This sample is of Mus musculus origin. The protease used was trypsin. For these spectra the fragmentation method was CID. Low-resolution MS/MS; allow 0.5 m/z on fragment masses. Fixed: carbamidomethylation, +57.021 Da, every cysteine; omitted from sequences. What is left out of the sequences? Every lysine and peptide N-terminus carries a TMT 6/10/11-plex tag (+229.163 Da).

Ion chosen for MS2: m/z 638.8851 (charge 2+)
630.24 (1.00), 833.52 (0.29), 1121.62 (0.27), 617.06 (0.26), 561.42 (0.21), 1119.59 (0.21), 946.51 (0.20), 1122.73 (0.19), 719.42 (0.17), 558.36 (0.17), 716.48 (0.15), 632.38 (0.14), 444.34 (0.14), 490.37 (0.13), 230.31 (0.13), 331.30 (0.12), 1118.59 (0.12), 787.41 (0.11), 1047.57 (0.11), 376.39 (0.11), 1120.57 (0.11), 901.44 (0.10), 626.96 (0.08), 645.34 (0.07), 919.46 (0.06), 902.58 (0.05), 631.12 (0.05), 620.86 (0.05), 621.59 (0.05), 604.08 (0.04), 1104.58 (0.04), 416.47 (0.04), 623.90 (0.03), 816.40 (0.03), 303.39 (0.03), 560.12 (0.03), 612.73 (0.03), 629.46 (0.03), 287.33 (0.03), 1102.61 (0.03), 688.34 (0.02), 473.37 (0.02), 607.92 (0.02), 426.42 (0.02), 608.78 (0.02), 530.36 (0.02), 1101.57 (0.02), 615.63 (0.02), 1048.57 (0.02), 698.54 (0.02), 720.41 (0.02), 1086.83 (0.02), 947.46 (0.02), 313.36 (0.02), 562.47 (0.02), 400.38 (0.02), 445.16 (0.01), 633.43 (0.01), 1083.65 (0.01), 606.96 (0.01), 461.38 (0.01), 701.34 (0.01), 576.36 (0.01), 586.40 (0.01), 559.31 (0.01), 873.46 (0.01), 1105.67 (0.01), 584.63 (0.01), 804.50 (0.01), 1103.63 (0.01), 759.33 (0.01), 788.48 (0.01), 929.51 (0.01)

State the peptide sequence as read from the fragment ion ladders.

Precursor: m/z 638.8851; charge: 2+; neutral mass: 1275.756 Da.

y ions in order from the C-terminus, measured from water plus a proton (19.018):
y1 376.39: +357.37 = K(+229.16)
y2 490.37: +113.98 = N
y3 561.42: +71.05 = A
y4 632.38: +70.96 = A
y5 719.42: +87.04 = S
y6 833.52: +114.10 = N
y7 946.51: +112.99 = L/I
MH+ - last y ion: 330.25 = T with the terminal +229.16

Start at 1.007 (a proton) and follow the b series from the N-terminus:
b1 331.30: +330.29 = T with the terminal +229.16
b2 444.34: +113.04 = L/I
b3 558.36: +114.02 = N
b4 645.34: +86.98 = S
b5 716.48: +71.14 = A
b6 787.41: +70.93 = A
b7 901.44: +114.03 = N
Final b -> MH+ less water: 357.31 = K(+229.16)

Peptide matched to the spectrum: TLNSAANK, computed mass 1275.755 Da. Caveat: nothing in these steps tells L from I.

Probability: 99%
Peaks accounted for:
303.39 a1
331.30 b1
376.39 y1
416.47 a2
426.42 b2-H2O
444.34 b2
445.16 b2 13C
473.37 y2-NH3
490.37 y2
530.36 a3
558.36 b3
559.31 b3 13C
561.42 y3
562.47 y3 13C
630.24 parent-H2O(2+)
632.38 y4
633.43 y4 13C
645.34 b4
698.54 b5-H2O
716.48 b5
719.42 y5
720.41 y5 13C
787.41 b6
788.48 b6 13C
816.40 y6-NH3
833.52 y6
901.44 b7
902.58 b7 13C
946.51 y7
947.46 y7 13C